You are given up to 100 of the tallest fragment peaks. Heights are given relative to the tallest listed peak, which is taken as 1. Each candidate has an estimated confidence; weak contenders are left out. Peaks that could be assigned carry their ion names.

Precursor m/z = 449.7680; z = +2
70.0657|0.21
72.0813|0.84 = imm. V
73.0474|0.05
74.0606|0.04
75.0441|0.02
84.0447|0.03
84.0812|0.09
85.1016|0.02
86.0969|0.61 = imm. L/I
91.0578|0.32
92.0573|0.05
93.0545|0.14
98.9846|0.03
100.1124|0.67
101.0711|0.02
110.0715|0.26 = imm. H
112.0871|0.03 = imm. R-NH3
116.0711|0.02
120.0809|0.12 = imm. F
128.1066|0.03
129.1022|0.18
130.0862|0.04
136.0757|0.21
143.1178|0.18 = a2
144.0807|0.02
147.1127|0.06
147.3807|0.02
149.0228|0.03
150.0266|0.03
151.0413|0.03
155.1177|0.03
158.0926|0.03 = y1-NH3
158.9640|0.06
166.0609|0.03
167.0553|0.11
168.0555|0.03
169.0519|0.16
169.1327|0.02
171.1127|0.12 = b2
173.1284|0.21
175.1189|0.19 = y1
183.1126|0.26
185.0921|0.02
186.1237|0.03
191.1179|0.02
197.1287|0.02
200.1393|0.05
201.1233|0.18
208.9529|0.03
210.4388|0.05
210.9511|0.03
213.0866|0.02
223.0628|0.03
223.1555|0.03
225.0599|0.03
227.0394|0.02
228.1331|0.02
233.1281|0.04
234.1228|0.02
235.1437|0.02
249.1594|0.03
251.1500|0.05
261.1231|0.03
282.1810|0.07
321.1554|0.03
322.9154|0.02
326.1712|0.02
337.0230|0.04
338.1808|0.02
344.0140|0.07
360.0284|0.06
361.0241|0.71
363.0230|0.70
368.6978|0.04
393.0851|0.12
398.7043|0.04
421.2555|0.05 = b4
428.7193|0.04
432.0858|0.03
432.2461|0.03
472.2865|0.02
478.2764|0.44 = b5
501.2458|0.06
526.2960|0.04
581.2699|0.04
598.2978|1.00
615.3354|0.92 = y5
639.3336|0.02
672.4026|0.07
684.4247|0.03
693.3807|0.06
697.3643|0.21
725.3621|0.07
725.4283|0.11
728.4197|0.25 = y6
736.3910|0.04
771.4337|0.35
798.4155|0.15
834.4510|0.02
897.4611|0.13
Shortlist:
1. GLLHGFVR	0.95
Chemical formula: C42H67N13O9 | Backbone bonds with an ion: 5 of 7 | Protein match: Uncharacterized protein (NVIE_000850, A0A060HF76) | Position in protein: 202-209

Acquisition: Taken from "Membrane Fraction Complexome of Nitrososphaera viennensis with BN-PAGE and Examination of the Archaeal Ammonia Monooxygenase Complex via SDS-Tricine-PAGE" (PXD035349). Taxonomy: Nitrososphaera viennensis EN76. Membrane fractions were isolated by ultracentrifugation, solubilised with DDM and separated by 3-12% BN-PAGE or 15% SDS-Tricine-PAGE. Gel bands were reduced, alkylated and digested with trypsin, chymotrypsin or GluC, then desalted on C18 StageTips. Analysis by nanoLC-MS/MS on a Q Exactive HF-X with HCD. Conditions of this sample: strain: EN76; material: membrane fraction; medium: freshwater medium with ammonium chloride and pyruvate; setting: continuous bioreactor culture; extract: n-dodecyl-beta-D-maltoside solubilised membrane proteins, gel bands. Protease used: trypsin. Peaks come from MaxQuant's processed lists, in which most multiply charged fragments are given as 1+.